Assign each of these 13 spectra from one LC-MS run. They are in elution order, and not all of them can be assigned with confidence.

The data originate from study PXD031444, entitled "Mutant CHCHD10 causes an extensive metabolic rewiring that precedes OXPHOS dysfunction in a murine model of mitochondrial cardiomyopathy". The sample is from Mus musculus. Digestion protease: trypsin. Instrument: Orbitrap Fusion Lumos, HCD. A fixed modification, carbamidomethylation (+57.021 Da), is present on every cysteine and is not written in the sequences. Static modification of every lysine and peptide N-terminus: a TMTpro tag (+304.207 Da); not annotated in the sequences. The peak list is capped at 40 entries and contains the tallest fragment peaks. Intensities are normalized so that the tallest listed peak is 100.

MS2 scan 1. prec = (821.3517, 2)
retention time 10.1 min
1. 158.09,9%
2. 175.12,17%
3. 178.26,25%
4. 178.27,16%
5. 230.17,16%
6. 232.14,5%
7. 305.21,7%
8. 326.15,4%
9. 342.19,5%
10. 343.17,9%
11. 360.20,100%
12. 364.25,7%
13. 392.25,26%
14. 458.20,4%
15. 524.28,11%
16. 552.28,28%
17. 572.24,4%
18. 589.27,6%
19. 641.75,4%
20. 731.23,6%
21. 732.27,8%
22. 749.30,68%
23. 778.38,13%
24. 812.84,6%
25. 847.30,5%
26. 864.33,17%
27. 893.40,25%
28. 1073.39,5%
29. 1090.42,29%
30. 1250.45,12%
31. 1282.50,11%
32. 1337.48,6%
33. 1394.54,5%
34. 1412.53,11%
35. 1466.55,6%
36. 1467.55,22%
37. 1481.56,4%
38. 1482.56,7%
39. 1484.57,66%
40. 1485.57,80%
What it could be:
1. SCPEDCNDQGR (near certain, 99%)
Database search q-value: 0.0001; Measured neutral mass: 1640.689 Da
Fragment annotation: 360.20 y3, 749.30 y6, 1090.42 y9, 552.28 b2, 392.25 b1, 893.40 b5, 864.33 y7, 175.12 y1, 778.38 b4, 1250.45 y10, 524.28 a2, 1282.50 b8, 343.17 y3-NH3, 158.09 y1-NH3, 732.27 y6-NH3, 364.25 a1, 305.21 cleaved tag, 812.84 precursor-NH3++, 589.27 y5, 731.23 internal PEDCND, 847.30 y7-NH3, 342.19 y3-H2O, 1073.39 y9-NH3, 232.14 y2, 458.20 y4-NH3, 572.24 y5-NH3

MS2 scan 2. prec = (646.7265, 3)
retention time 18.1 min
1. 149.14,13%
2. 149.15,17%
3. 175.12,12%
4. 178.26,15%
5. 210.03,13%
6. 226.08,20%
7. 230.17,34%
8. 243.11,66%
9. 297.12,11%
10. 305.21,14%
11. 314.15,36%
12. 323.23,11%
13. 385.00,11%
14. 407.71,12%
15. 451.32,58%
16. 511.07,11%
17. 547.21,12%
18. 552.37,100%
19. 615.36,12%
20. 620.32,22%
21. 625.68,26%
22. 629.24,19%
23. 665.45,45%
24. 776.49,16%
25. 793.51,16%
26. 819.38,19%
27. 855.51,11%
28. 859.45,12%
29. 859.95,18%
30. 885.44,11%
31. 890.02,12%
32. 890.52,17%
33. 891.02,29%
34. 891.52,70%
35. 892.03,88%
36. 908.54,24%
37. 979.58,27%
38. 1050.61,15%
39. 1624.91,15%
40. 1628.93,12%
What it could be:
1. AEDGHAVAKK (very likely, 90%)
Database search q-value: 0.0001; Measured neutral mass: 1937.158 Da
Fragment annotation: 451.32 y1, 620.32 b3, 305.21 cleaved tag, 407.71 b5++, 885.44 b6

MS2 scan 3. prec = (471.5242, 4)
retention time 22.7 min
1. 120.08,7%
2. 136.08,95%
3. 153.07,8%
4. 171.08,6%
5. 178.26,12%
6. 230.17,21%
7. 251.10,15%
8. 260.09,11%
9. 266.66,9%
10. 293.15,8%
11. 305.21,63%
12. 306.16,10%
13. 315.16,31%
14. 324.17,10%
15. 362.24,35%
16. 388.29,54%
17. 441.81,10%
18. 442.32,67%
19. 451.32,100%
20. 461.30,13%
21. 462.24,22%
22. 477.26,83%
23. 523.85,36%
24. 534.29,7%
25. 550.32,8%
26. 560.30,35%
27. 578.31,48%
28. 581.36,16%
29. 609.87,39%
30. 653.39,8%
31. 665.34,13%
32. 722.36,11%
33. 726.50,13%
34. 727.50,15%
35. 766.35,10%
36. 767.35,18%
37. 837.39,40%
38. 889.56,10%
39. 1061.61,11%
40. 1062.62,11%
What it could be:
1. GDTSGDYKK (near certain, 99%)
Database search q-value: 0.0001; Measured neutral mass: 1882.068 Da
Fragment annotation: 451.32 y1, 136.08 imm(Y), 477.26 b2, 442.32 y2++, 305.21 cleaved tag, 578.31 b3, 837.39 b6, 609.87 y5++, 523.85 y3++, 362.24 b1, 560.30 b3-H2O, 581.36 y4++, 665.34 b4, 260.09 internal SGD, 722.36 b5, 653.39 y6++, 550.32 a3

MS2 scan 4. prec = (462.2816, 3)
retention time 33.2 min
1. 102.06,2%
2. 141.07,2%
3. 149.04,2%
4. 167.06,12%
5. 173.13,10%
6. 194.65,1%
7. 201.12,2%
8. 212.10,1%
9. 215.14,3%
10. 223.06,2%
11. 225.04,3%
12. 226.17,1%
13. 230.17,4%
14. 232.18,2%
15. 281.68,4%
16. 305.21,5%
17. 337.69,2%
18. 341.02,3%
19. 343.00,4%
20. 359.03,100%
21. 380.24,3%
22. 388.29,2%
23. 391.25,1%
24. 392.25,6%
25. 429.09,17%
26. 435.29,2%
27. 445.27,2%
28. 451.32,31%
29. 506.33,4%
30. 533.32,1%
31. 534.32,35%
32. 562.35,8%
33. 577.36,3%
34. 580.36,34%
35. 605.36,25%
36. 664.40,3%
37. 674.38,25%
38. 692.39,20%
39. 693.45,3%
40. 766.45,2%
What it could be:
1. SAAASLEK (near certain, 99%)
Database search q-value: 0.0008; Measured neutral mass: 1383.823 Da
Fragment annotation: 534.32 b3, 580.36 y2, 451.32 y1, 605.36 b4, 674.38 b5-H2O, 692.39 b5, 173.13 internal SL-CO, 562.35 y2-H2O, 392.25 b1, 305.21 cleaved tag, 506.33 a3, 281.68 y2-H2O++, 664.40 a5, 577.36 a4, 693.45 y3, 201.12 internal SL, 435.29 a2, 445.27 b2-H2O, 102.06 imm(E), 226.17 y1++

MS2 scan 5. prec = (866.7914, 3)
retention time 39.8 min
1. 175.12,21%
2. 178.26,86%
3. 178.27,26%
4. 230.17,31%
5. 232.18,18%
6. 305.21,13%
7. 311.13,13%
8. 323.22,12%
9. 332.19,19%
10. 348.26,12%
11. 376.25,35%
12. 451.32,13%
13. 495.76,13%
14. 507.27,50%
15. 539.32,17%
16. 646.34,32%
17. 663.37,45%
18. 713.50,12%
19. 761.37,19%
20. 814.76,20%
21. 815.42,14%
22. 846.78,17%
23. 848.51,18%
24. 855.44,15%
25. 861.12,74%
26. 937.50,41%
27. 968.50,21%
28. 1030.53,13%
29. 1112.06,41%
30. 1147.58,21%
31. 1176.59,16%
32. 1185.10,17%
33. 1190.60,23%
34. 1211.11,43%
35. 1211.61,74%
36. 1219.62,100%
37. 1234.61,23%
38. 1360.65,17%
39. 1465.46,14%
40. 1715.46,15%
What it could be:
1. AYGENIGYSEKDRFQGR (very likely, 90%)
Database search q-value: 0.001; Measured neutral mass: 2597.352 Da
Fragment annotation: 861.12 precursor-NH3+++, 507.27 y4, 663.37 y5, 937.50 y13++, 1112.06 y16++, 376.25 b1, 646.34 y5-NH3, 968.50 b12++, 175.12 y1, 761.37 y6-NH3, 332.19 y5++, 539.32 b2, 815.42 y11-NH3++, 1030.53 y15++, 305.21 cleaved tag, 348.26 a1

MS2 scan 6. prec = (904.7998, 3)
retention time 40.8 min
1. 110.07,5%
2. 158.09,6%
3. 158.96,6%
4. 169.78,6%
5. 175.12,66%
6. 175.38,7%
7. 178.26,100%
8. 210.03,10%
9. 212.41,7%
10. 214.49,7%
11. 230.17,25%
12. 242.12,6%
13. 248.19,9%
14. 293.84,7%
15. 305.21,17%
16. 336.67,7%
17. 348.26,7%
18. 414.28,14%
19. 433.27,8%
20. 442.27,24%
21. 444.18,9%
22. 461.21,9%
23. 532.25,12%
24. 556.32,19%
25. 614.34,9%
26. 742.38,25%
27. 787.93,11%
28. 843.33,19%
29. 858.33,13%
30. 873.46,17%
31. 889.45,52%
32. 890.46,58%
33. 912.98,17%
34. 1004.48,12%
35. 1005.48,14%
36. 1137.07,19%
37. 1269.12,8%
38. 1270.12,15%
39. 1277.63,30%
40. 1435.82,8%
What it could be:
1. HNGPENWHKDFPIANGDR (very likely, 90%)
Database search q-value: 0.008; Measured neutral mass: 2711.378 Da
Fragment annotation: 175.12 y1, 890.46 y8 M+1, 889.45 y8, 742.38 y7, 442.27 b1, 556.32 b2, 305.21 cleaved tag, 1005.48 y9 M+1, 414.28 a1, 532.25 y5, 1004.48 y9, 444.18 y4-NH3, 461.21 y4, 158.09 y1-NH3, 110.07 imm(H)

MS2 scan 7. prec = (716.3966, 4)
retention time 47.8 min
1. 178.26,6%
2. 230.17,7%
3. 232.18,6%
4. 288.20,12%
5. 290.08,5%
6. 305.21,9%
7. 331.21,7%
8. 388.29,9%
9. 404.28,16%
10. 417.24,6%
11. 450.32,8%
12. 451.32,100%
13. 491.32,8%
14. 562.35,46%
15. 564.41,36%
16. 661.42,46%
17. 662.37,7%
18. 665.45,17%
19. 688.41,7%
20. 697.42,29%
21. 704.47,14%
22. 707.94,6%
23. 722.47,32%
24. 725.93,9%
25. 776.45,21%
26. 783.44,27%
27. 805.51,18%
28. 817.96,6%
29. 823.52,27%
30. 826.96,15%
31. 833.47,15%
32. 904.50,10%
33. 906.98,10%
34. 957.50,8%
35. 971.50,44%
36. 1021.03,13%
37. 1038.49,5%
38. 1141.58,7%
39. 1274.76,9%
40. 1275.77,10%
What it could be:
1. VSAVNGAGKGDSCEVTGTIK (very likely, 90%)
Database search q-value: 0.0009; Measured neutral mass: 2861.557 Da
Fragment annotation: 451.32 y1, 562.35 b3, 661.42 b4, 564.41 y2, 722.47 y4, 823.52 y5, 805.51 y5-H2O, 665.45 y3, 404.28 b1, 704.47 y4-H2O, 305.21 cleaved tag, 491.32 b2, 1141.58 b18-NH3++, 688.41 b9-NH3++, 817.96 b12-NH3++, 290.08 internal CE

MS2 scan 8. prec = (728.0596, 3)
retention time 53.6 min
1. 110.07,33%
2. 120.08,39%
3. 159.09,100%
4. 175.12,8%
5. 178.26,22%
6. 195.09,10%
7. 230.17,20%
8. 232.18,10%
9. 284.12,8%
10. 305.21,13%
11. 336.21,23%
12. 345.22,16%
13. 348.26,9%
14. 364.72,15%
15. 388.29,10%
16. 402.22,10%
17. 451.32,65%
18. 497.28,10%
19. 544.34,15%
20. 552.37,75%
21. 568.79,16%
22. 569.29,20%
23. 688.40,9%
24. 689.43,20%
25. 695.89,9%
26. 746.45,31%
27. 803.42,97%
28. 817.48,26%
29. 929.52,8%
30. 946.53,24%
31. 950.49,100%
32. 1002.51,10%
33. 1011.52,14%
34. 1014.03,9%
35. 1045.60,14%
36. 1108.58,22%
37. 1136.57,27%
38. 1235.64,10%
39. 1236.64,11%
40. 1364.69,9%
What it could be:
1. DIRQEVFRAGHAHWR (very likely, 90%)
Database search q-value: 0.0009; Measured neutral mass: 2181.157 Da
Fragment annotation: 159.09 imm(W), 120.08 imm(F), 110.07 imm(H), 817.48 b4, 946.53 b5, 336.21 b3-H2O++, 689.43 b3, 569.29 y4, 345.22 b3++, 1045.60 b6, 305.21 cleaved tag, 1236.64 y10, 175.12 y1

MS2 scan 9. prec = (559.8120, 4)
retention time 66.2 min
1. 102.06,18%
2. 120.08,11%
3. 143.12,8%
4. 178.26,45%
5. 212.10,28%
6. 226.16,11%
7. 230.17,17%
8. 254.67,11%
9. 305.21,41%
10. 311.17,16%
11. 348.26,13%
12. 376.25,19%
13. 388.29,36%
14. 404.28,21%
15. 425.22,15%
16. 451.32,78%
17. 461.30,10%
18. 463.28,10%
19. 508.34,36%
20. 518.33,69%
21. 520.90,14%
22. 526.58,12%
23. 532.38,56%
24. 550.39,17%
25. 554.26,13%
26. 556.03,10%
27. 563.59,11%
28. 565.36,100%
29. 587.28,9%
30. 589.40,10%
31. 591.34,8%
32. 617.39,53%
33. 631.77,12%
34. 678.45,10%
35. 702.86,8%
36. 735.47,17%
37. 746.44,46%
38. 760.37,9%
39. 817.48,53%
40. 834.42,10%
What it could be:
1. VNVEAPNVNMEGLGGK (near certain, 99%)
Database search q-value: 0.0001; Measured neutral mass: 2235.219 Da
Fragment annotation: 565.36 y3, 451.32 y1, 518.33 b2, 617.39 b3, 817.48 b5, 746.44 b4, 305.21 cleaved tag, 508.34 y2, 212.10 internal PN, 404.28 b1, 102.06 imm(E), 735.47 y5, 311.17 internal PNV, 425.22 internal PNVN, 254.67 y2++, 226.16 y1++, 589.40 a3, 678.45 y4

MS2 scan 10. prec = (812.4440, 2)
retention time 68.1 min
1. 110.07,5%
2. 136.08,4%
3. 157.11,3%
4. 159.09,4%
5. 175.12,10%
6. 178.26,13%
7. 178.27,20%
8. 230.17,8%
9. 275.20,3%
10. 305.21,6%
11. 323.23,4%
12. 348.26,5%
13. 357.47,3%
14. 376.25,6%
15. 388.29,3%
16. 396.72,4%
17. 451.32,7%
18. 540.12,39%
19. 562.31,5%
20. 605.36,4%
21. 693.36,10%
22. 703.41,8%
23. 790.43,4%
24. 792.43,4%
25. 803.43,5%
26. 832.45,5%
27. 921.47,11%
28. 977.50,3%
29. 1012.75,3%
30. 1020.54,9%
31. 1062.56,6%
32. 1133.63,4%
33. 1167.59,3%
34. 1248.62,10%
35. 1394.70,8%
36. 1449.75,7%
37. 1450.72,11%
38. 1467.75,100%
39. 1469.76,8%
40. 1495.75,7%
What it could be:
1. AGEMVEVLTSQR (near certain, 99%)
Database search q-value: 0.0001; Measured neutral mass: 1622.873 Da
Fragment annotation: 921.47 b6, 175.12 y1, 1248.62 y11, 693.36 b4, 1020.54 b7, 703.41 y6, 1449.75 b11, 376.25 b1, 1062.56 y9, 305.21 cleaved tag, 562.31 b3, 348.26 a1, 803.43 precursor-H2O++, 832.45 y7, 792.43 b5, 1133.63 b8, 157.11 y1-H2O

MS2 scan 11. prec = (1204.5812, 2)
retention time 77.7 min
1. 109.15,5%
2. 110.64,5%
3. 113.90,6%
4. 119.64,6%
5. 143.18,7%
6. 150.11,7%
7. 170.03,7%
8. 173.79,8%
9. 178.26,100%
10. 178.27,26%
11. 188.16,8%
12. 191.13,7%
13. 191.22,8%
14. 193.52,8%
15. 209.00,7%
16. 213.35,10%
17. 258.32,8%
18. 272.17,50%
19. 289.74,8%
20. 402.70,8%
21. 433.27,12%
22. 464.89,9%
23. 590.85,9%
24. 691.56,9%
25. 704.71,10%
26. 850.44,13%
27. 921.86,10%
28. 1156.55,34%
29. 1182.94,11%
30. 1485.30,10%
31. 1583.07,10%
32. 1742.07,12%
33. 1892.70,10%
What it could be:
1. QGCTVTVSDLYSMNFEPR (toss-up, 60%)
2. another sequence or form (toss-up, 40%)
Measured neutral mass: 2407.148 Da
Fragment annotation: 272.17 y2, 1156.55 y9, 850.44 b5, 433.27 b1

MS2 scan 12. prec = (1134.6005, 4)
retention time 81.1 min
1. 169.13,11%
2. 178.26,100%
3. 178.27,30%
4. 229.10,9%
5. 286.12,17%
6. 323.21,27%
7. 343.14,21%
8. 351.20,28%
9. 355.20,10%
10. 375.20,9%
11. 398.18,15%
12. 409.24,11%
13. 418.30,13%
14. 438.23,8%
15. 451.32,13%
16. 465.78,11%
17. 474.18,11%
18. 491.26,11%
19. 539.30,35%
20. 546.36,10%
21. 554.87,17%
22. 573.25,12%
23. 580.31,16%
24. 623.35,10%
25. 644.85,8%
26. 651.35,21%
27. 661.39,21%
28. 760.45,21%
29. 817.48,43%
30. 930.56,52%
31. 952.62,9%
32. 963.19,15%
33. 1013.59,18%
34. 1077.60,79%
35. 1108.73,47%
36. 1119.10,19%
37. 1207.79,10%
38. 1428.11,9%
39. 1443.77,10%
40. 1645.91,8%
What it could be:
1. IQDVGLM[+15.9949]PMGGMVPGPVSAAAPASEAAEEEDVPKQK (very likely, 90%)
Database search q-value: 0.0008; Measured neutral mass: 4534.373 Da
Fragment annotation: 1077.60 b7, 930.56 b6, 1108.73 y4, 817.48 b5, 351.20 internal VPGP, 343.14 internal PMGG, 760.45 b4, 661.39 b3, 1013.59 b7-CH4SO, 554.87 y4++, 286.12 internal PMG, 418.30 b1, 451.32 y1, 573.25 internal PMGGMV, 474.18 internal PMGGM, 355.20 internal PVSA, 1443.77 y23++, 546.36 b2, 1207.79 y5, 438.23 internal PGPVS

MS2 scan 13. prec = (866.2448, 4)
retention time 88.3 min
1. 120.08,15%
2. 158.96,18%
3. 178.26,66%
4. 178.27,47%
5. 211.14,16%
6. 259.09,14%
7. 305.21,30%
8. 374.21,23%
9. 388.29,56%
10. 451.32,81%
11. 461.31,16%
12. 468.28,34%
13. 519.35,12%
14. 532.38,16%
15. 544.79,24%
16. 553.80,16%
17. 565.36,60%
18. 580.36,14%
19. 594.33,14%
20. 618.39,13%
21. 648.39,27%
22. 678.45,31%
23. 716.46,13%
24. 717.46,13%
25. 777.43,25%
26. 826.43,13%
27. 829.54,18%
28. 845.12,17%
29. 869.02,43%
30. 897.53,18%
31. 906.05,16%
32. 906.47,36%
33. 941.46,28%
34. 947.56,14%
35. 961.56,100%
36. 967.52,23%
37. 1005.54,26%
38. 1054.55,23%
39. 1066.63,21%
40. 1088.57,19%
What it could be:
1. TLEEEVTVVKGQPLYLSCELNK (near certain, 99%)
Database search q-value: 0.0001; Measured neutral mass: 3460.950 Da
Fragment annotation: 961.56 b12++, 451.32 y1, 565.36 y2, 869.02 b10++, 906.47 b5, 678.45 y3, 305.21 cleaved tag, 648.39 b3, 1005.54 b6, 777.43 b4, 374.21 internal PLY, 967.52 y5, 1054.55 y6, 1066.63 b14++, 1088.57 b7-H2O, 897.53 b11++, 211.14 internal PL, 259.09 internal EE, 618.39 internal KGQ, 717.46 internal VKGQ, 519.35 b2